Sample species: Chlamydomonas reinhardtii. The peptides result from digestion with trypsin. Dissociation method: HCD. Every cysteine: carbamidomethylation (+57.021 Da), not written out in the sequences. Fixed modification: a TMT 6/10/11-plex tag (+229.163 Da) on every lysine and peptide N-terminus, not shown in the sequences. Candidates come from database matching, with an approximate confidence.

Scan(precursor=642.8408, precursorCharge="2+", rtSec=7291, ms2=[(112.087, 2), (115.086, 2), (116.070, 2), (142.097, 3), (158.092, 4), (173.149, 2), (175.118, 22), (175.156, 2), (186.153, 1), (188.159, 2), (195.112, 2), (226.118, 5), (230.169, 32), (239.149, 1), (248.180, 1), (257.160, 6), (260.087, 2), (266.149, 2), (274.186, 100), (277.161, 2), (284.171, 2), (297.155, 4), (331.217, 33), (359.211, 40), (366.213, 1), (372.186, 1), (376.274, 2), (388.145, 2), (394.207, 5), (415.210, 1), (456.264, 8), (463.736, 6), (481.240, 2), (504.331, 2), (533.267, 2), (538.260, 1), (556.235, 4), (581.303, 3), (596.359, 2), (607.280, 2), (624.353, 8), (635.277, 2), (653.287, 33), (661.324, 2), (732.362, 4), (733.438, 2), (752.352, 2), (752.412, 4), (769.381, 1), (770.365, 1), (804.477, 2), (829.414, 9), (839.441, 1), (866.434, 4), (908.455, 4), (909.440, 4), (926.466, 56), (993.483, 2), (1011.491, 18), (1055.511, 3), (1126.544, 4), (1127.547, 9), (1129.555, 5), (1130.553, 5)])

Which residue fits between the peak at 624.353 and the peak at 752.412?
Here the gap is 128.059, a match for glutamine (Q) with its residue mass of 128.059.

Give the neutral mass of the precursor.
From (m/z − 1.00728) × 2 we get 1283.667 Da.

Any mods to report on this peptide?
None to report.

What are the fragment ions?
175.118	y(1)
274.186	y(2)
533.267	y(5)
661.324	y(6)
732.362	y(7)
829.414	y(8)
415.210	y(8)^2
926.466	y(9)
463.736	y(9)^2
359.211	b(1)
456.264	b(2)
624.353	b(4)
752.412	b(5)
839.441	b(6)
1011.491	b(8)
158.092	y(1)-17
257.160	y(2)-17
372.186	y(3)-17
908.455	y(9)-18
909.440	y(9)-17
993.483	b(8)-18
331.217	a(1)
596.359	a(4)
195.112	int PP
260.087	int SGD
266.149	int PPA
297.155	int PAQ
388.145	int QSGD
394.207	int PPAQ
481.240	int PPAQS
538.260	int PPAQSG
556.235	int PAQSGD
112.087	immonium R-17
230.169	whole tag

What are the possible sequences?
EPPAQSGDVR 0.99

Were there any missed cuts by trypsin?
Missed cleavages: none.

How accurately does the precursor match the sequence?
The computed m/z is 642.8409; the error is therefore -0.2 ppm.

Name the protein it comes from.
Uncharacterized protein (CHLRE_06g260400v5, A8HXJ7), residues 48 to 57.

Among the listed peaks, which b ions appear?
b1, b2, b4, b5, b6 and b8.